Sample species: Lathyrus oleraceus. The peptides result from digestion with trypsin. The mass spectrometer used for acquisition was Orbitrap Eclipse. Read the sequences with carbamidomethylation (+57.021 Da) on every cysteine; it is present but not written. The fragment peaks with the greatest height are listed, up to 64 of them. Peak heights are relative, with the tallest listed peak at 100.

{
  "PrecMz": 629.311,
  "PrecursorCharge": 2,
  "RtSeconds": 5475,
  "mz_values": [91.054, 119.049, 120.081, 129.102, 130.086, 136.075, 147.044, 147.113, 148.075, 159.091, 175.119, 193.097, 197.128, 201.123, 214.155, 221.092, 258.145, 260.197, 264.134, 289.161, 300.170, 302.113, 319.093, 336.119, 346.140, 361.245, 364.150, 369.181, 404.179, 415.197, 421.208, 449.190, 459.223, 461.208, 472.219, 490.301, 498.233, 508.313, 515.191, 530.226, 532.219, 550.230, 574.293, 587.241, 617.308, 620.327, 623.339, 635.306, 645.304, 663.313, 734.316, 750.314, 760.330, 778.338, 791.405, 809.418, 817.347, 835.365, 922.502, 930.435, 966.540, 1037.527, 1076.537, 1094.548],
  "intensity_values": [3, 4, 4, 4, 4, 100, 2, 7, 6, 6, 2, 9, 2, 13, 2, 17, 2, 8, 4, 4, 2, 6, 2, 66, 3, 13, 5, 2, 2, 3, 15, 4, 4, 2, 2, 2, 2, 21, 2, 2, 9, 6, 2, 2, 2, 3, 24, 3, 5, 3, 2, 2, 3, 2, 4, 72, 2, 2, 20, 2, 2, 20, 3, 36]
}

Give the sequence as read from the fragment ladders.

Precursor m/z = 629.311, charge = 2+, neutral mass = 1256.607 Da.

y ions in order from the C-terminus, measured from water plus a proton (19.018):
y1 147.113: +128.095 = K
y2 260.197: +113.084 = L/I
y3 361.245: +101.048 = T
y4 508.313: +147.068 = F
y5 623.339: +115.026 = D
y6 809.418: +186.079 = W
y7 922.502: +113.084 = L/I
y8 1037.527: +115.025 = D
y9 1094.548: +57.021 = G
Gap between the last y ion and the whole peptide (MH+): 163.07 = Y

b series, N-terminal end first, starting from the mass of a proton (1.007):
b2 221.092: +220.085 = a gap consistent with G + Y
b3 336.119: +115.027 = D
b? 750.314: +414.195 = a gap, not read here

The matching sequence is YGDIWDFTIK, which has a calculated mass of 1256.608 Da. The ladders do not distinguish L from I.

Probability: 99%
Ion assignments: 147.113 -> y1 | 260.197 -> y2 | 361.245 -> y3 | 508.313 -> y4 | 623.339 -> y5 | 809.418 -> y6 | 922.502 -> y7 | 1037.527 -> y8 | 1094.548 -> y9 | 221.092 -> b2 | 336.119 -> b3 | 750.314 -> b6 | 129.102 -> y1-H2O | 130.086 -> y1-NH3 | 490.301 -> y4-H2O | 791.405 -> y6-H2O | 1076.537 -> y9-H2O | 193.097 -> a2 | 300.170 -> internal IW | 302.113 -> internal WD | 346.140 -> internal DFT-H2O | 364.150 -> internal DFT | 415.197 -> internal DIW | 472.219 -> internal GDIW | 530.226 -> internal DIWD | 550.230 -> internal WDFT | 120.081 -> imm F | 136.075 -> imm Y | 159.091 -> imm W